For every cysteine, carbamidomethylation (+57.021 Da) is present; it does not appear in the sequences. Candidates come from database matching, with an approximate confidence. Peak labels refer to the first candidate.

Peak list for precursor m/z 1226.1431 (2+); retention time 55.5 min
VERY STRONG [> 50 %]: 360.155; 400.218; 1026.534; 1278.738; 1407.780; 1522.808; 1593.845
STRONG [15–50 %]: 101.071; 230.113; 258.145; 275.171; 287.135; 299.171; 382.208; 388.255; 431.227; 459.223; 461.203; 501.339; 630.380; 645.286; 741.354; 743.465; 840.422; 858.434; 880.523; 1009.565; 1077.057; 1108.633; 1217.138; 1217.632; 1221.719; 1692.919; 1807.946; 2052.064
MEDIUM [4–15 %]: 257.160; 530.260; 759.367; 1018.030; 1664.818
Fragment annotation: Q immonium at 101.07; QT internal at 230.11; y(2)-H2O at 257.16; y(2)-NH3 at 258.15; y(2) at 275.17; GQT internal at 287.14; b(3) at 299.17; PFD internal at 360.16; b(4)-H2O at 382.21; y(3) at 388.26; b(4) at 400.22; PFDV internal at 459.22; TPFD internal at 461.20; y(4) at 501.34; PFDVA internal at 530.26; y(5) at 630.38; PFDVAD internal at 645.29; b(7)-H2O at 741.35; y(6) at 743.47; b(7) at 759.37; b(8)-H2O at 840.42; b(8) at 858.43; y(7) at 880.52; y(8) at 1009.57; y(18)-NH3 2+ at 1018.03; y(18) 2+ at 1026.53; y(19) 2+ at 1077.06; y(9) at 1108.63; precursor-H2O 2+ at 1217.14; precursor-NH3 2+ at 1217.63; y(10) at 1221.72; y(11) at 1278.74; y(12) at 1407.78; y(13) at 1522.81; y(14) at 1593.85; y(15) at 1692.92; y(16) at 1807.95; y(18) at 2052.06
Hits: {"LGQTPFDVADEGLVEHLELLQK": "99%"}
Modified residues: none
Molecular formula: C110H175N27O36
Mass error: +1.0 ppm
Bond coverage: 17 of 21
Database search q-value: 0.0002
Source protein: Protein phosphatase 1 regulatory subunit 12B (PPP1R12B, O60237)
Location: 282-303
Protein's organism: Homo sapiens
Neutral mass: 2450.272 Da

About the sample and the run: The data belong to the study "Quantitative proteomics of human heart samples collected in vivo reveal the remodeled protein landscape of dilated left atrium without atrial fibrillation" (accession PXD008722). Material from Homo sapiens was analysed. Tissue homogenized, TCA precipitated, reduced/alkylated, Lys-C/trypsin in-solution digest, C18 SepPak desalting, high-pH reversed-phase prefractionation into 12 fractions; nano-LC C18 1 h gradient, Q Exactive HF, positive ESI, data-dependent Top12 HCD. The sample: material: right atrium biopsy; clinical group: mitral valve regurgitation; fraction: 8. Digestion of the proteins employed trypsin. Peptide fragmentation: HCD.